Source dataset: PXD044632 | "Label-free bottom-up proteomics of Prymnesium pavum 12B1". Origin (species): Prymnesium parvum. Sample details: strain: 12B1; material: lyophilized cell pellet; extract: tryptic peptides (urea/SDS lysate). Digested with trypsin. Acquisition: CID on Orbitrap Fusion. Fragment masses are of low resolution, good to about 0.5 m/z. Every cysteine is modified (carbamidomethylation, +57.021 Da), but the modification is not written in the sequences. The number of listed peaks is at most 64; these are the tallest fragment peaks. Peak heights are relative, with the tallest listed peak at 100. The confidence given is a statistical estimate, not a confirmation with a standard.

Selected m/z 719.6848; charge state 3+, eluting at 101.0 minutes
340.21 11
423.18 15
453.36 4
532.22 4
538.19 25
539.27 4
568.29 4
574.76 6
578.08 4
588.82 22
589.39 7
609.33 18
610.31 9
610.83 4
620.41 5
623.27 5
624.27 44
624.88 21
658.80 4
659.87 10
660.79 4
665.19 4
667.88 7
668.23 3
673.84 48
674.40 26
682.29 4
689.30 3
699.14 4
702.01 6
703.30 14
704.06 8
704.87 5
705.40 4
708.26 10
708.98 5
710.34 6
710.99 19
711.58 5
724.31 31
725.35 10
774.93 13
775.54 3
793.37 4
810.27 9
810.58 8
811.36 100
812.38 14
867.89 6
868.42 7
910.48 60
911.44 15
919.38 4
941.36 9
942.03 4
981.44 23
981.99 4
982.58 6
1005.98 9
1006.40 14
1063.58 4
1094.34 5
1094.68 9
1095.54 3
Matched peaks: 423.18 y3 +FEK, 538.19 y4 +D, 609.33 y5 +A, 811.36 y7 +SD, 910.48 y8 +V, 981.44 y9 +A, 568.29 b5, 1063.58 b10, 532.22 b10++, 588.82 b11++ +L, 624.27 b12++ +A, 673.84 b13++ +V, 774.93 b15++ +SD, 810.27 b16++ +A, 867.89 b17++ +D, 941.36 b18++ +F, 1006.40 b19++ +E, 659.87 y12-H2O++, 708.26 b14-H2O++ or y13-H2O++, 724.31 y6 or b7, 539.27 y4 isotope, 610.31 y5 isotope, 812.38 y7 isotope, 911.44 y8 isotope
Match: FHAPDGVPLELAVSDADFEK [99%]
Modifications: none
Formula: C98H145N23O32
Calculated monoisotopic mass: 2156.0426 Da
Mass error: -4.6 ppm
Matched intensity: 65%
Backbone bonds with an ion: 10 of 19
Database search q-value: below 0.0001
Source protein: Uncharacterized protein (AB1Y20_023197, A0AB34JER7)
Protein positions: 38-57
Observed mass: 2156.033 Da